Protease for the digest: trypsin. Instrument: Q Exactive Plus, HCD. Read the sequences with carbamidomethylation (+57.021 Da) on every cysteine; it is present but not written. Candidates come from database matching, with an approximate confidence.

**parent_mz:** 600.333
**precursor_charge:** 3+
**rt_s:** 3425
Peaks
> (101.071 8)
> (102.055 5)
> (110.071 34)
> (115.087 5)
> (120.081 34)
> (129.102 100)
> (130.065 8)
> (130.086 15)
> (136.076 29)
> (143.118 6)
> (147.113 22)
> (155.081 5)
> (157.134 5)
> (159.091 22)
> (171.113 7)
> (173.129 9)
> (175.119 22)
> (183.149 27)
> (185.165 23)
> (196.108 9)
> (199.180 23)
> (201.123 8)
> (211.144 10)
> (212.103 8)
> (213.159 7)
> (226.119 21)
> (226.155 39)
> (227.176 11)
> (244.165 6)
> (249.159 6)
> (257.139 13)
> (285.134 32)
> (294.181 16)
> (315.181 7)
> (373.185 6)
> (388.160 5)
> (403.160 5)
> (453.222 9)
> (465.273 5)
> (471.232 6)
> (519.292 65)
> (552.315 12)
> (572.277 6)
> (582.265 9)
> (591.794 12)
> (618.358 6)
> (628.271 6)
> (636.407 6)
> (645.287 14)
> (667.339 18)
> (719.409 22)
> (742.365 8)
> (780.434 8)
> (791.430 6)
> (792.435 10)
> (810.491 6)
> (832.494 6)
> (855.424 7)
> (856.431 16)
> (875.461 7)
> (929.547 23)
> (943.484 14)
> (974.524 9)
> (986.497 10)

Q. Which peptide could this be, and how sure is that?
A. KNSWEPKPITVPQFK
Chance of being right: 99%

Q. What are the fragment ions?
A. 147.11 -> y1 +K | 294.18 -> y2 +F | 519.29 -> y4 +PQ | 618.36 -> y5 +V | 719.41 -> y6 +T | 832.49 -> y7 +I | 929.55 -> y8 +P | 465.27 -> y8++ | 645.29 -> b5 | 742.37 -> b6 +P | 129.10 -> y1-H2O | 130.09 -> y1-NH3 | 226.12 -> b2-NH3 | 628.27 -> b5-NH3 | 373.19 -> PQF internal | 388.16 -> NSW internal | 403.16 -> SWE internal | 636.41 -> PKPITV internal | 101.07 -> imm. Q | 102.06 -> imm. E | 120.08 -> imm. F | 159.09 -> imm. W